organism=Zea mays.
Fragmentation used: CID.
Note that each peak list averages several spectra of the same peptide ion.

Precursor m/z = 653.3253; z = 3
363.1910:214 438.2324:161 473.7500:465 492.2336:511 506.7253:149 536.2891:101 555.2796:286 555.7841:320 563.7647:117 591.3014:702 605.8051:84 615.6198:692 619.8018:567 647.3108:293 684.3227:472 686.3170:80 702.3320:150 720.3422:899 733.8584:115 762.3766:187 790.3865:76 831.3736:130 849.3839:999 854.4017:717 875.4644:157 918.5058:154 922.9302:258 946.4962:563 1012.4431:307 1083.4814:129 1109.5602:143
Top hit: IHERPELAYEEVETSR (confident, 99%)
Matched intensity: 97%
Matched peaks:
363.1910 y3
492.2336 y4
591.3014 y5
720.3422 y6
849.3839 y7
1012.4431 y8
506.7253 y8^2
1083.4814 y9
854.4017 y14^2
922.9302 y15^2
615.6198 y15^3
536.2891 b4
762.3766 b6
875.4644 b7
438.2324 b7^2
946.4962 b8
473.7500 b8^2
1109.5602 b9
555.2796 b9^2
619.8018 b10^2
684.3227 b11^2
733.8584 b12^2
702.3320 y6-18
831.3736 y7-18
918.5058 a8
647.3108 prec-18^3
555.7841 b9^2 13C